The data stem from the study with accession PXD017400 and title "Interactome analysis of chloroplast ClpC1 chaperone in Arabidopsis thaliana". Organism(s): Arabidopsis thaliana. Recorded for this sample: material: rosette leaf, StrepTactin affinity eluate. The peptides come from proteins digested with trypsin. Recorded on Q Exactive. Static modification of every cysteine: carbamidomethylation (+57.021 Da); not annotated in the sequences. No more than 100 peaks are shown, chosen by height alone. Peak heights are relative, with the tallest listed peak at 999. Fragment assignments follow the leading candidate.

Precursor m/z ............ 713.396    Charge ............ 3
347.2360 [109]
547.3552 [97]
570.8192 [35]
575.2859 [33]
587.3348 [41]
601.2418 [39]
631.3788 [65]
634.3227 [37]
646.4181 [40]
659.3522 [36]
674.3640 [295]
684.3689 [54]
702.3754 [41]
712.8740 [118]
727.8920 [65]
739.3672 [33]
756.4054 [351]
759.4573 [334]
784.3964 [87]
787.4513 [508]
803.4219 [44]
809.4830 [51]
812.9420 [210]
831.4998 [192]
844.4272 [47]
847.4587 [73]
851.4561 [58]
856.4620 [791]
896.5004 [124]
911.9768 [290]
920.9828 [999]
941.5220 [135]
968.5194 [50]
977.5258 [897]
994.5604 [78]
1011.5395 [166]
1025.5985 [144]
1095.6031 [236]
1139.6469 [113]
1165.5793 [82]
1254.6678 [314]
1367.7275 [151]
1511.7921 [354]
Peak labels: 347.24 y3+, 547.36 y5+, 646.42 y6+, 809.48 y7+, 896.50 y8+, 1011.54 y9+, 1139.65 y10+, 1254.67 y11+, 1367.73 y12+, 684.37 y12++, 727.89 y13++, 1511.79 y14+, 756.41 y14++, 812.94 y15++, 856.46 y16++, 920.98 y17++, 977.53 y18++, 847.46 y16-H2O++, 911.98 y17-H2O++, 968.52 y18-H2O++
ID: ALIESIGSLDKDSYVSLLSK
Chance of being right: 0.99
Alternatives: none in contention
Chemical formula: C95H160N22O33
Theoretical neutral mass: 2137.1518 Da
Explained intensity: 66%
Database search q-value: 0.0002
Precursor neutral mass: 2137.166 Da